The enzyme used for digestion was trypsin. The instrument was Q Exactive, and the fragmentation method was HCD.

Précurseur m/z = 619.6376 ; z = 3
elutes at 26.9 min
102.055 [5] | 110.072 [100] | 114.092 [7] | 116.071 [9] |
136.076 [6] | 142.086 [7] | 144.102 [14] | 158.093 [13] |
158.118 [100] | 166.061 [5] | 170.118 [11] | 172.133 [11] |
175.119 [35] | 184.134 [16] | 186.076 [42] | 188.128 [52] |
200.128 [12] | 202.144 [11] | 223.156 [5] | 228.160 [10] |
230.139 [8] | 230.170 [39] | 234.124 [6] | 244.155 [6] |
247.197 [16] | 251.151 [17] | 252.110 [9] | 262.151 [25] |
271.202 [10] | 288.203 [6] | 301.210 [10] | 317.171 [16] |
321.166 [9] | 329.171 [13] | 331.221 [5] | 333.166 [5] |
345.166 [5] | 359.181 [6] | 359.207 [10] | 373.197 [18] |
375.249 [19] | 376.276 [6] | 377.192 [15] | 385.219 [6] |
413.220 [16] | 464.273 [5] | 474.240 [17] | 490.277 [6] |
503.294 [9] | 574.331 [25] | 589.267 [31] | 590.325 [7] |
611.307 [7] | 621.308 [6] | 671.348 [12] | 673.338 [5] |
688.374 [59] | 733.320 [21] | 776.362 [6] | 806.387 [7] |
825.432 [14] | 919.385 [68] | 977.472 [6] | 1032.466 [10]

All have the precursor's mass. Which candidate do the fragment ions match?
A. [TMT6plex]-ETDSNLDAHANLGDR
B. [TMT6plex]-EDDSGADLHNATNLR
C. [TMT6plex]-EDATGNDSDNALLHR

Candidate B. Matched ions (b and y): 3 for A, 12 for B and 3 for C.

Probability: 0.99
Marked peaks:
- 110.072: Imm-H
- 919.385: b7
- 688.374: y6
- 230.170: intact tag
- 175.119: y1
- 589.267: b3
- 574.331: y5
- 733.320: b5
- 474.240: b2
- 251.151: int(LH)
- 413.220: y7^2
- 825.432: y7
- 158.093: y1-NH3
- 671.348: y6-NH3
- 1032.466: b8
- 503.294: y4
- 252.110: int(HN)
- 385.219: y3-NH3
- 288.203: y2
- 331.221: a1
- 223.156: int(LH-CO)
- 102.055: Imm-E